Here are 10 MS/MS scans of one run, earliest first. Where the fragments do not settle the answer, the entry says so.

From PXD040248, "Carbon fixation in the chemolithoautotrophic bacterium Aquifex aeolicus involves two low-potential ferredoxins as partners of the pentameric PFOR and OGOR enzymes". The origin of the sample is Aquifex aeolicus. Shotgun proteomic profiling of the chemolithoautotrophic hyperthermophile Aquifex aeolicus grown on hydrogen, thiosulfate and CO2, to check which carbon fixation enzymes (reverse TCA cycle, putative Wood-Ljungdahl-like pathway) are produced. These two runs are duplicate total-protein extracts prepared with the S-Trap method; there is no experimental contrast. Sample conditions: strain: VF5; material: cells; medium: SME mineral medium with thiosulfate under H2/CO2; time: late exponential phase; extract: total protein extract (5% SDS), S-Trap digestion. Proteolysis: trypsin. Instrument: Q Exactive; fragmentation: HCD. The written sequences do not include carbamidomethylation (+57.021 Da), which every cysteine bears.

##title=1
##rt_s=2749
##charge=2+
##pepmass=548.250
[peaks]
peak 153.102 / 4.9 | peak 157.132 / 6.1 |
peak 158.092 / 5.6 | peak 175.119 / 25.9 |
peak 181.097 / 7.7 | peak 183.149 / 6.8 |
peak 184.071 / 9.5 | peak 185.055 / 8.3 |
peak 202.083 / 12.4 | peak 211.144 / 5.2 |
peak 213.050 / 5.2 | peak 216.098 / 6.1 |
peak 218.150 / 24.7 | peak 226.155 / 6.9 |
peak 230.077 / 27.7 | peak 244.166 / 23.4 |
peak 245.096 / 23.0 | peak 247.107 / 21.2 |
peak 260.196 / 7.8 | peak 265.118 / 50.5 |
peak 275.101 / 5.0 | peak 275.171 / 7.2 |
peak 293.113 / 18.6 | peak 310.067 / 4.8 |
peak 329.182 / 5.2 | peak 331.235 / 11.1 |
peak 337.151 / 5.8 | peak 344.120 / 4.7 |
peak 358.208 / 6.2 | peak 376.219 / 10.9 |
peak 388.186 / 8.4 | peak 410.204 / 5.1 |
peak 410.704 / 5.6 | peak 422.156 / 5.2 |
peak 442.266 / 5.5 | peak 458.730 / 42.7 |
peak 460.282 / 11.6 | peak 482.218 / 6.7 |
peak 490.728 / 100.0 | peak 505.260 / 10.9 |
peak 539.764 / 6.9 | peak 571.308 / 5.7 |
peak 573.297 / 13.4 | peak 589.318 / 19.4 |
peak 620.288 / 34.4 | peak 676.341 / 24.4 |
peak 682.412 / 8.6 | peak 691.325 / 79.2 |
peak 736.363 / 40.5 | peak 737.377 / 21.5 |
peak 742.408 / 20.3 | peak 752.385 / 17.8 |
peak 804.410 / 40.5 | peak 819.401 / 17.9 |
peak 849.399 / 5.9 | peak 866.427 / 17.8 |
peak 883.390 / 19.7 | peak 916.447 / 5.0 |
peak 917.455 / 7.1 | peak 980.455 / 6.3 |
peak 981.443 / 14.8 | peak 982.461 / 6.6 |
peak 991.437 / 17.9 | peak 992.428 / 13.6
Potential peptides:
- GTVM(+15.99)ECINR	90%
Elemental formula: C42H74N14O16S2
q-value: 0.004
Interpreted peaks:
  175.119 y1
  691.325 y5
  158.092 y1-NH3
  337.151 y5-H2O^2
Further peaks fit a co-eluting peptide: IPM(+15.99)YSQNPK, 2+, precursor 547.27. Ions: b2 211.144, y2 244.166, y3 358.208, y5 573.297, y6 736.363, y8 980.455

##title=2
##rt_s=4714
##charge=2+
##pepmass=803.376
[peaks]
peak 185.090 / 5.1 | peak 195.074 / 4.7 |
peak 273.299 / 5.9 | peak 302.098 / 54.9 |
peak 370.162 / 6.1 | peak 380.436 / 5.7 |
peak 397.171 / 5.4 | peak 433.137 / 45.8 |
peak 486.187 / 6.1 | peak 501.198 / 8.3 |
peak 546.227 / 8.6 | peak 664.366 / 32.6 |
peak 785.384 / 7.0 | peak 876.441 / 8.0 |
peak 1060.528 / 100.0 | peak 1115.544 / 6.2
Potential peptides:
- DGEMIPSPDPYKEK	90%
Elemental formula: C70H108N16O25S
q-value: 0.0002
Interpreted peaks:
  664.366 y5
  876.441 y7
  1060.528 y9
  302.098 b3
  433.137 b4
  546.227 b5
  185.090 internal-PS
  397.171 internal-PSPD

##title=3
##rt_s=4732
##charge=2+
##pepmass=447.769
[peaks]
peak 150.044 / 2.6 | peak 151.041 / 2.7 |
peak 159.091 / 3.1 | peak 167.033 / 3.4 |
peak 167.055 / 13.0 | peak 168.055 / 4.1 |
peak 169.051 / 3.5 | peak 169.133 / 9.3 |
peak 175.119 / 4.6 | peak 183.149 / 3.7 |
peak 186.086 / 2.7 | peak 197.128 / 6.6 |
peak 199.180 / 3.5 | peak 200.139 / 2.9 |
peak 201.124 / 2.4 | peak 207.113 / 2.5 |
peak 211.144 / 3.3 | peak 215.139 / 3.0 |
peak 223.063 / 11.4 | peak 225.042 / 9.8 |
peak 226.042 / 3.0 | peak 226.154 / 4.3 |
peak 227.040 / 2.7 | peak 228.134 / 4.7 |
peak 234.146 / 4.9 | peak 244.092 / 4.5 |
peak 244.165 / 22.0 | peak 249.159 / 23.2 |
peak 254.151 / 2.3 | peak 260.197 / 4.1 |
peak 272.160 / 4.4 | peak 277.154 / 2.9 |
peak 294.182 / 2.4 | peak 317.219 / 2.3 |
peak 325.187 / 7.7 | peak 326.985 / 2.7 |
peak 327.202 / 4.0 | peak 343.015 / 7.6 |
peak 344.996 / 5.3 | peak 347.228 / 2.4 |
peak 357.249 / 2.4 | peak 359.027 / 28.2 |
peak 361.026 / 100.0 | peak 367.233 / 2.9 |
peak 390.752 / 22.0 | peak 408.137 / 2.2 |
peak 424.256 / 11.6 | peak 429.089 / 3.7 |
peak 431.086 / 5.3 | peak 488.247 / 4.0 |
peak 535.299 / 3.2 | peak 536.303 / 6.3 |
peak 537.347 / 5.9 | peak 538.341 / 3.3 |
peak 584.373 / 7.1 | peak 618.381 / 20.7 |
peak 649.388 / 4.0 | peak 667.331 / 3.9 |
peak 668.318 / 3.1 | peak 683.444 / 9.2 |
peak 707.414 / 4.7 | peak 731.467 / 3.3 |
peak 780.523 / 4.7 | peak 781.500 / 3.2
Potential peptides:
- YIGITISK	90%
Elemental formula: C42H71N9O12
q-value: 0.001
Interpreted peaks:
  234.146 y2
  347.228 y3
  618.381 y6
  731.467 y7
  277.154 b2
  249.159 a2

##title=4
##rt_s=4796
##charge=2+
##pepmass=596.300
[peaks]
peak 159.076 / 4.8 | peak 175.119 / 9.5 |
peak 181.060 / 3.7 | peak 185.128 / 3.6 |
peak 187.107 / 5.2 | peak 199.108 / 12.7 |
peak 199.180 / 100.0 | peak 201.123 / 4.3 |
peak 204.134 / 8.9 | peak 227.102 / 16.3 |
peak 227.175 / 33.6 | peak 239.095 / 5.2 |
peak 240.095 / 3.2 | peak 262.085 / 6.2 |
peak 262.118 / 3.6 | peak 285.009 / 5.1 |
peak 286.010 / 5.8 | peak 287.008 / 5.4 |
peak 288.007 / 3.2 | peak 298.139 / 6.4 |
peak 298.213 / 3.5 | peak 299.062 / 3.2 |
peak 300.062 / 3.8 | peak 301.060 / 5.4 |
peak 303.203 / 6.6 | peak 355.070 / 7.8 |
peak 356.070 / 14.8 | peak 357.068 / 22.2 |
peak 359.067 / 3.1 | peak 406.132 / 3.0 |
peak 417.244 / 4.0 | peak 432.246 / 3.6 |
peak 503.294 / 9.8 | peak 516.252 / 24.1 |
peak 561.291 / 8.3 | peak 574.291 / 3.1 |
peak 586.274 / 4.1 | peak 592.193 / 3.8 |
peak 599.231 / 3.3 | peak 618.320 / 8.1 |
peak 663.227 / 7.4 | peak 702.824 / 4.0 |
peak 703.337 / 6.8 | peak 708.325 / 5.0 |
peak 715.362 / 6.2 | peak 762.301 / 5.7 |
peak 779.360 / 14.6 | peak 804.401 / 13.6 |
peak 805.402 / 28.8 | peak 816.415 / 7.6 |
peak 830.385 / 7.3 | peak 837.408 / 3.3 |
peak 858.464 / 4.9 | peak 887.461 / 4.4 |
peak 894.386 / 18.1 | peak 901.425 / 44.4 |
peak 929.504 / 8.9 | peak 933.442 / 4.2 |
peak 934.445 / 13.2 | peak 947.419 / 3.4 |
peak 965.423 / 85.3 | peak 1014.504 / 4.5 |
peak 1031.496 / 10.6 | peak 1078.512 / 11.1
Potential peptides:
- IIADAM(+15.99)EEVGK	99%
Elemental formula: C50H86N12O19S
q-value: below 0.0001
Interpreted peaks:
  204.134 y2
  303.203 y3
  432.246 y4
  561.291 y5
  708.325 y6
  779.360 y7
  894.386 y8
  965.423 y9
  1078.512 y10
  227.175 b2
  298.213 b3
  187.107 y2-NH3
  715.362 y7-CH4SO
  830.385 y8-CH4SO
  901.425 y9-CH4SO
  947.419 y9-H2O
  1014.504 y10-CH4SO
  199.180 a2
  185.128 internal-IA
Further peaks fit a co-eluting peptide: GTPEWDSLQR, 2+, precursor 594.79. Ions: b2 159.076, y1 175.119, y4 503.294, y5 618.320, y6 804.401, y7 933.442

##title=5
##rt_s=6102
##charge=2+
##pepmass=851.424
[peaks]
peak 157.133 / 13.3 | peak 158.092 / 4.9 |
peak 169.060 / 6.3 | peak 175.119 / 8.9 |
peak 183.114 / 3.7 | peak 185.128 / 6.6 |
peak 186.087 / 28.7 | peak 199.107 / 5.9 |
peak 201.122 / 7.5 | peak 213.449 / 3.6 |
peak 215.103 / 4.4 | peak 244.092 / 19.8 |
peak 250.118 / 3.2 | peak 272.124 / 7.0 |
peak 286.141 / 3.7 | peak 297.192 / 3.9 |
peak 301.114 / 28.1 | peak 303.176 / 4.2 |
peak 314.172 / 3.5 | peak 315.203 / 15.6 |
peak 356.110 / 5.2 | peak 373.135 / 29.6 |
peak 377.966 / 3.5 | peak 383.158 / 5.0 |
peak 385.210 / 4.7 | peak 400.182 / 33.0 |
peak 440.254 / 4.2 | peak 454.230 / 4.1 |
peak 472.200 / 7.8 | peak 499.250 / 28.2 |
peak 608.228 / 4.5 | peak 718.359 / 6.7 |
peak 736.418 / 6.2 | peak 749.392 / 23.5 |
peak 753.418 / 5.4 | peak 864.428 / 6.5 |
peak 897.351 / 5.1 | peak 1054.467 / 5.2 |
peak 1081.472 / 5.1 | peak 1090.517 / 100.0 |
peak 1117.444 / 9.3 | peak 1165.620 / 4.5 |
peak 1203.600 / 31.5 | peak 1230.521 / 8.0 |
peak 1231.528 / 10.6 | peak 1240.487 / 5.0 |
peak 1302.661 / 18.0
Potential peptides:
- NADVVLPEDTPVYNR	99%
Elemental formula: C74H116N20O26
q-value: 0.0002
Interpreted peaks:
  175.119 y1
  749.392 y6
  864.428 y7
  1090.517 y9
  1203.600 y10
  1302.661 y11
  186.087 b2
  301.114 b3
  400.182 b4
  499.250 b5
  169.060 b2-NH3
  383.158 b4-NH3
  158.092 a2
  199.107 internal-TP
  215.103 internal-DV
  286.141 internal-ADV
  314.172 internal-DVV
  385.210 internal-ADVV

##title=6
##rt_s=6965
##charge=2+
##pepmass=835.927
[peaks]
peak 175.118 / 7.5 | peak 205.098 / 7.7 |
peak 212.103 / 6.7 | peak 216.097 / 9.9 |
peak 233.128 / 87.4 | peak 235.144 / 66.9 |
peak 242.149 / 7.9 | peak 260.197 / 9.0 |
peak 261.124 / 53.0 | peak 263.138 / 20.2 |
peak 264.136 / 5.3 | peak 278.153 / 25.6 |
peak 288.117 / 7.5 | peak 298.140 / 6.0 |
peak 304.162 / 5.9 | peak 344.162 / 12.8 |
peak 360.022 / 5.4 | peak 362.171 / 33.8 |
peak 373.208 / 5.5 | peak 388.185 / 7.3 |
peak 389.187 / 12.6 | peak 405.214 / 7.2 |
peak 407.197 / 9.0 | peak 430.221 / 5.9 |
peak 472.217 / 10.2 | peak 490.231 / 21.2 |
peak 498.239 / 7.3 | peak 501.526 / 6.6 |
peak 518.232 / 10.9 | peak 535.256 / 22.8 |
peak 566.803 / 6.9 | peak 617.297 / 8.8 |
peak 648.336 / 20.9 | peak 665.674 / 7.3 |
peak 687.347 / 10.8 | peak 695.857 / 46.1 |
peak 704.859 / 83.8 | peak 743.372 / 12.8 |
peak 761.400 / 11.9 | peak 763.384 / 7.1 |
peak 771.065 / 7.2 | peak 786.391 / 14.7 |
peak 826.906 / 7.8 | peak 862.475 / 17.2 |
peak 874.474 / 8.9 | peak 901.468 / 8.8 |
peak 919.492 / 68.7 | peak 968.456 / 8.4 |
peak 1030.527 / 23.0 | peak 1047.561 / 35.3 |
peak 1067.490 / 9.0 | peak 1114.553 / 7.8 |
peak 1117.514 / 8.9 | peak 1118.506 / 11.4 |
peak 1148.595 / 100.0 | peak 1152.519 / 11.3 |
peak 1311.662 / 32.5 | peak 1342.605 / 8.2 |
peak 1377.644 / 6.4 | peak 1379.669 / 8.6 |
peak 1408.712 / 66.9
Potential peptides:
- VYPYTQGTLIQEMK	99%
Elemental formula: C76H119N17O23S
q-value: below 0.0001
Interpreted peaks:
  278.153 y2
  407.197 y3
  535.256 y4
  648.336 y5
  862.475 y7
  919.492 y8
  1047.561 y9
  1148.595 y10
  1311.662 y11
  1408.712 y12
  704.859 y12^2
  786.391 y13^2
  263.138 b2
  261.124 y2-NH3
  389.187 y3-H2O
  518.232 y4-NH3
  901.468 y8-H2O
  1030.527 y9-NH3
  695.857 y12-H2O^2
  235.144 a2
  242.149 internal-IQ
  344.162 internal-PYT-H2O
  362.171 internal-PYT
  388.185 internal-TQGT
  490.231 internal-PYTQ

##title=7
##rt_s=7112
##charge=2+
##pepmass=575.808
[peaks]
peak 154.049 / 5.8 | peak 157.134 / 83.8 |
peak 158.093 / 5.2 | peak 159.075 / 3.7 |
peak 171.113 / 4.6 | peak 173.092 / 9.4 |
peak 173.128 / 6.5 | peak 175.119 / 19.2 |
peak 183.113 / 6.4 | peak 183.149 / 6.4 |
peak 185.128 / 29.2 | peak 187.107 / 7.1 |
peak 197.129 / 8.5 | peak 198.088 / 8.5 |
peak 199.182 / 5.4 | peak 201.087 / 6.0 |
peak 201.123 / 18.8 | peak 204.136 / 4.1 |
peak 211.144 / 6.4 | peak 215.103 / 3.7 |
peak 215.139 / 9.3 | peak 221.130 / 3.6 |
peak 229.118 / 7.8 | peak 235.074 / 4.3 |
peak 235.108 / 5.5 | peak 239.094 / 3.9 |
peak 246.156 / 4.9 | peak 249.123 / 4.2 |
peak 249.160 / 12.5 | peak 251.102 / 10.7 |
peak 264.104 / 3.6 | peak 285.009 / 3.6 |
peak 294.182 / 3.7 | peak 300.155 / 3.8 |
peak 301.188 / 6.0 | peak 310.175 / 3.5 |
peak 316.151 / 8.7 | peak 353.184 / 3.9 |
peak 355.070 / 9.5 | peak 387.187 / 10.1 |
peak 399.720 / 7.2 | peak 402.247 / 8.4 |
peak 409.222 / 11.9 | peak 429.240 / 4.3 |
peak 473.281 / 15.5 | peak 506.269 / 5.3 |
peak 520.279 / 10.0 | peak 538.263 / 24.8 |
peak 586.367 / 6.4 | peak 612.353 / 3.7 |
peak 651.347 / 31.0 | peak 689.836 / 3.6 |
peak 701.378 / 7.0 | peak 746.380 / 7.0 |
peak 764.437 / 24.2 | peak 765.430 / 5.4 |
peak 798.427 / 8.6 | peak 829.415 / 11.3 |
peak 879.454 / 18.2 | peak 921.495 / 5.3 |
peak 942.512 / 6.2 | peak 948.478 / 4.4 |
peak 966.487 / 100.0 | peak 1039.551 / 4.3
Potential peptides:
- AISDLIEYAR	99%
Elemental formula: C51H83N13O17
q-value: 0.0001
Interpreted peaks:
  175.119 y1
  246.156 y2
  409.222 y3
  538.263 y4
  651.347 y5
  764.437 y6
  879.454 y7
  966.487 y8
  185.128 b2
  387.187 b4
  158.093 y1-NH3
  948.478 y8-H2O
  157.134 a2
  173.128 internal-IS-CO
  183.113 internal-IS-H2O
  201.123 internal-IS
  229.118 internal-DL
  235.108 internal-YA
  316.151 internal-ISD

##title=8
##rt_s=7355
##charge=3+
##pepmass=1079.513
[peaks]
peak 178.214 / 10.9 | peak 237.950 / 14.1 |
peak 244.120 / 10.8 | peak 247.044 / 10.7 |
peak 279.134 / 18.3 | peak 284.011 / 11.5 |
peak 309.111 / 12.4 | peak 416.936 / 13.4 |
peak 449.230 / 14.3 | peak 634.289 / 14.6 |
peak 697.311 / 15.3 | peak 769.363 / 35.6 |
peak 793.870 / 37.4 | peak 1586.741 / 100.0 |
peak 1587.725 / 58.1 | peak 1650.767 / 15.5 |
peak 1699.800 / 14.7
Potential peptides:
- SHTGAAQGGMNAALGNVIPDDSPEVHAYDTIK	60%
Interpreted peaks:
  1586.741 y14
  793.870 y14^2
  1699.800 y15
  634.289 b14^2
  769.363 b17^2

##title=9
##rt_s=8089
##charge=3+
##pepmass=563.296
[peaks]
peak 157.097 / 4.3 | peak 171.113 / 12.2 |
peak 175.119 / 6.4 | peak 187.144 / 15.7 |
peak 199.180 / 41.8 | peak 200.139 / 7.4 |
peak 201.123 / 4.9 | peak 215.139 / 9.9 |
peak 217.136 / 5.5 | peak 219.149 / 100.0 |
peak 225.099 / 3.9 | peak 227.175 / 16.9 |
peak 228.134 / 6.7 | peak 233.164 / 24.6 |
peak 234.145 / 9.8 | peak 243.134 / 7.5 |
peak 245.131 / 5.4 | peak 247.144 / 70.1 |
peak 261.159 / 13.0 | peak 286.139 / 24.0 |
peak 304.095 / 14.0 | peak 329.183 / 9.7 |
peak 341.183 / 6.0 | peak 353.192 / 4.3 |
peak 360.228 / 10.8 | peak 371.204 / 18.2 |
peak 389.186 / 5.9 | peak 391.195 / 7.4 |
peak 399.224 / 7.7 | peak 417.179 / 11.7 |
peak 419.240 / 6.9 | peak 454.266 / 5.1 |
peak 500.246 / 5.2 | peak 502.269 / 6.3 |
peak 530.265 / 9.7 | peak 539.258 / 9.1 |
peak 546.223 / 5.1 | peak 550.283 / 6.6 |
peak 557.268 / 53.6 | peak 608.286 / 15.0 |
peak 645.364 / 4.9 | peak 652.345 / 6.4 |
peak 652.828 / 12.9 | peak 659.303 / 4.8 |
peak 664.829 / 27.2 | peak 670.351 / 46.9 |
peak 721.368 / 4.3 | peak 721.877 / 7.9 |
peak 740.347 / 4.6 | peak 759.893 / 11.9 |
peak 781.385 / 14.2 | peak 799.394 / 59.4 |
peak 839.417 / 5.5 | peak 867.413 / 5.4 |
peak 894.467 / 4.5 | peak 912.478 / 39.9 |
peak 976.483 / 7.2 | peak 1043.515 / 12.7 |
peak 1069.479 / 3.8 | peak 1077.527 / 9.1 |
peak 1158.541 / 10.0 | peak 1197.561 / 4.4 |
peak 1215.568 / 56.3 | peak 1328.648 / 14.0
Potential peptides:
- VFILGDMLELGEHSK	99%
Elemental formula: C76H122N18O23S
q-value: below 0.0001
Interpreted peaks:
  234.145 y2
  371.204 y3
  500.246 y4
  557.268 y5
  670.351 y6
  799.394 y7
  912.478 y8
  1043.515 y9
  1158.541 y10
  1215.568 y11
  608.286 y11^2
  1328.648 y12
  664.829 y12^2
  721.368 y13^2
  247.144 b2
  360.228 b3
  645.364 b6
  353.192 y3-H2O
  539.258 y5-H2O
  652.345 y6-H2O
  781.385 y7-H2O
  391.195 y7-H2O^2
  894.467 y8-H2O
  1197.561 y11-H2O
  219.149 a2
  171.113 internal-LG
  199.180 internal-IL-CO
  215.139 internal-LE-CO
  217.136 internal-ML-CO
  225.099 internal-HS
  227.175 internal-IL
  233.164 internal-FI-CO
  243.134 internal-LE
  245.131 internal-ML
  261.159 internal-FI
  286.139 internal-LGD
  304.095 internal-GDM
  399.224 internal-ILGD
  417.179 internal-LGDM

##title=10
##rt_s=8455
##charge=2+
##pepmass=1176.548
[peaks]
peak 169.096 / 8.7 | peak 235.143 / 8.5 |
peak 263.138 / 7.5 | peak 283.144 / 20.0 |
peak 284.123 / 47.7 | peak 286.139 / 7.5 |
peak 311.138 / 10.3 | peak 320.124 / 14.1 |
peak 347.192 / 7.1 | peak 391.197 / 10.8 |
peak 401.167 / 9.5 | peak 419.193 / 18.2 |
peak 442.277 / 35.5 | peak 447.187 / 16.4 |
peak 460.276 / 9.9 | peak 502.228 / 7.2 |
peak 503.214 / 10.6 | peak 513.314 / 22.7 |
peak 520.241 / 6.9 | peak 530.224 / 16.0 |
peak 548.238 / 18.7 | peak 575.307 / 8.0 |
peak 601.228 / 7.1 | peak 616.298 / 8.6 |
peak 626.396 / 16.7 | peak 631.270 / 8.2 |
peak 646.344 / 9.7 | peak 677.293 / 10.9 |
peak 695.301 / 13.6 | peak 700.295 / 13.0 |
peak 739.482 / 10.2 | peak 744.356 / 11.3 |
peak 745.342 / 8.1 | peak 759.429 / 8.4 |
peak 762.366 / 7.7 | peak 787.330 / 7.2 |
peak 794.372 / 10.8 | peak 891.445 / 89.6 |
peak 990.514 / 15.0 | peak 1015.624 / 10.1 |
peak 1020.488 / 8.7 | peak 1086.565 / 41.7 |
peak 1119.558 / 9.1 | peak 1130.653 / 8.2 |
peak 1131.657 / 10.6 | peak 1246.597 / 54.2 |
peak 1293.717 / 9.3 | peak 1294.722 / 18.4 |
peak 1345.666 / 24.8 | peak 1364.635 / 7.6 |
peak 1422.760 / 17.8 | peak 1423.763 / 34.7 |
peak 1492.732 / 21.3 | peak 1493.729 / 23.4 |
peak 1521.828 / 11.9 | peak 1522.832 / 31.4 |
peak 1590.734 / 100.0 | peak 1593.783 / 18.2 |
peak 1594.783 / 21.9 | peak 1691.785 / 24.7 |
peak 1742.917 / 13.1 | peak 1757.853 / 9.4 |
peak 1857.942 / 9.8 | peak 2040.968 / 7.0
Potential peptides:
- FDGVELTPENMEVPFEELEK	90%
Elemental formula: C105H158N22O37S
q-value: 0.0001
Interpreted peaks:
  891.445 y7
  990.514 y8
  1119.558 y9
  1364.635 y11
  1590.734 y13
  1691.785 y14
  320.124 b3
  419.193 b4
  548.238 b5
  762.366 b7
  530.224 b5-H2O
  744.356 b7-H2O
  391.197 a4
  520.241 a5
  286.139 internal-GVE
  401.167 internal-DGVE
  503.214 internal-PFEE
  601.228 internal-PENME
  616.298 internal-PFEEL
  700.295 internal-PENMEV
  745.342 internal-PFEELE
Further peaks fit a co-eluting peptide: VYTEDGYVEYDYLILAPGIR, 2+, precursor 1175.08. Ions: b2 263.138, y4 442.277, y5 513.314, y6 626.396, y7 739.482, y9 1015.624, y10 1130.653, y11 1293.717, y12 1422.760, y13 1521.828